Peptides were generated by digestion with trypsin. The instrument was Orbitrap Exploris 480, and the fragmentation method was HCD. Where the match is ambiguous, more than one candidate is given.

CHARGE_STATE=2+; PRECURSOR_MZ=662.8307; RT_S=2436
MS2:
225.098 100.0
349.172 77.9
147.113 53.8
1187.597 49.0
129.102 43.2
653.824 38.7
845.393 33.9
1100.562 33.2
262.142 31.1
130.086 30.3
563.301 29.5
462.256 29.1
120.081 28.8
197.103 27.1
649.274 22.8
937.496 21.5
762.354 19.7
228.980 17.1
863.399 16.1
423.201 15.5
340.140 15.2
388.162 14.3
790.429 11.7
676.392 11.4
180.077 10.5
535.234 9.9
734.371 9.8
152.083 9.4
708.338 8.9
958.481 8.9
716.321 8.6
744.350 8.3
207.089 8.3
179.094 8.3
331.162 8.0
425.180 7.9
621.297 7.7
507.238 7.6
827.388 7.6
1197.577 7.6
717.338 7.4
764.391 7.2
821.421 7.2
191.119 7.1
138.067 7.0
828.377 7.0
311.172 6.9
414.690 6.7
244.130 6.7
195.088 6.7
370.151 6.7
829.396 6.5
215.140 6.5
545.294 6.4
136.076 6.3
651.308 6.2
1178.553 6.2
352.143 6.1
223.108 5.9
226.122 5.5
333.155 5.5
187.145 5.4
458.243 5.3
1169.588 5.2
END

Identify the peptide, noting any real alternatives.
HSYFNLTISDK
Certainty: almost certain
Lower-ranked matches: none in contention

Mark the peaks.
120.08 is F immonium; 129.10 is y(1)-H2O; 130.09 is y(1)-NH3; 136.08 is Y immonium; 147.11 is y(1); 187.15 is LT-CO internal; 197.10 is a(2); 207.09 is b(2)-H2O; 215.14 is LT internal; 225.10 is b(2); 244.13 is y(2)-H2O; 262.14 is y(2); 331.16 is y(3)-H2O; 349.17 is y(3); 370.15 is b(3)-H2O; 388.16 is b(3); 423.20 is b(7)-H2O(2+); 425.18 is YFN internal; 462.26 is y(4); 507.24 is a(4); 535.23 is b(4); 545.29 is y(5)-H2O; 563.30 is y(5); 649.27 is b(5); 653.82 is p-H2O(2+); 676.39 is y(6); 744.35 is b(6)-H2O; 762.35 is b(6); 790.43 is y(7); 845.39 is b(7)-H2O; 863.40 is b(7); 937.50 is y(8); 958.48 is b(8)-H2O; 1100.56 is y(9); 1169.59 is y(10)-H2O; 1178.55 is b(10); 1187.60 is y(10)

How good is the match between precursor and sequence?
That is an error of +0.7 ppm, since the calculated m/z is 662.8302.

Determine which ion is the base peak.
That's b(2) at m/z 225.098, in other words the first 2 residues (HS), charge 1+.

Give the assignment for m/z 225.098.
m/z 225.098 is identified as b(2), representing the first 2 residues (HS), charge 1+.